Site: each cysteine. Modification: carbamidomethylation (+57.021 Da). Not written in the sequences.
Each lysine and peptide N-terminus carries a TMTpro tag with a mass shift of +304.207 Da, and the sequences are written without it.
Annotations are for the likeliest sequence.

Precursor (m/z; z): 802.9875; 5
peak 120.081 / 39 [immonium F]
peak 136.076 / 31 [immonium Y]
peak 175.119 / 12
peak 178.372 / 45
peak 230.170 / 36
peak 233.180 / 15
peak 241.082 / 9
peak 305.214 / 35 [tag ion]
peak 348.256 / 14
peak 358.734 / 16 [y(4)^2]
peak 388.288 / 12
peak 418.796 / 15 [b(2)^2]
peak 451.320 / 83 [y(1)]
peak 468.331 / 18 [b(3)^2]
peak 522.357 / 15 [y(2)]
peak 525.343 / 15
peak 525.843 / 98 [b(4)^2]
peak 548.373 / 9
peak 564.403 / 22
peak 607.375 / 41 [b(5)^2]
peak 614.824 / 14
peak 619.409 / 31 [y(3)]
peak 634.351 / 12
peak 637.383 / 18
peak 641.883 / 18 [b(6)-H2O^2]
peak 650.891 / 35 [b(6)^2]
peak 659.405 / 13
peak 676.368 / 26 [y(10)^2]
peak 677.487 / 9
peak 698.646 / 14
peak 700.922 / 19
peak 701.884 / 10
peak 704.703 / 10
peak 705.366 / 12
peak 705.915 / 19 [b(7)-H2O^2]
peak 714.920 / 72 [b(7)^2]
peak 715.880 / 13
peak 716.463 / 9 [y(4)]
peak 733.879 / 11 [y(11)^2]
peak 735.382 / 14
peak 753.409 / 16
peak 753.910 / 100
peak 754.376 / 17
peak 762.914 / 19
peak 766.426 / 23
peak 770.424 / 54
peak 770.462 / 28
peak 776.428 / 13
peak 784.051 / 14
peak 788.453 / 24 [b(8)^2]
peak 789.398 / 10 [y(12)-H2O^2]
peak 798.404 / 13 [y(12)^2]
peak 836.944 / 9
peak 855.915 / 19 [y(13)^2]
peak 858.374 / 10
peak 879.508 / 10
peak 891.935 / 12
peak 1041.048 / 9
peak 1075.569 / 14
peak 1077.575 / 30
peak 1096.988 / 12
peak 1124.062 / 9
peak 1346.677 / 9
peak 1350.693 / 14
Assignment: KVVDYSQFQES(+79.97)DDADEDYGRDSGPPAK
Estimated probability: 0.95
Elemental formula: C152[13C]21H264N37[15N]6O63P | Bonds covered: 15 of 26 | Source protein: Nuclear ubiquitous casein and cyclin-dependent kinase substrate 1 (Nucks1, Q80XU3) | Measured neutral mass: 4009.901 Da | Order taken from the database: K1-V2, Q9-A14, Y18-G23

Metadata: The biological source of the sample is Mus musculus. Pancreas ground under liquid nitrogen, lysed with SDC, S-trap tryptic digestion, TMTpro 16-plex labelling, Fe-NTA phosphopeptide enrichment, nanoLC Orbitrap Fusion Lumos with FAIMS, DDA hrMS2. Conditions of this sample: material: pancreas tissue; extract: phosphopeptide enrichment (Fe-NTA). The enzyme used for digestion was trypsin. Spectra were recorded on Orbitrap Fusion Lumos using HCD fragmentation.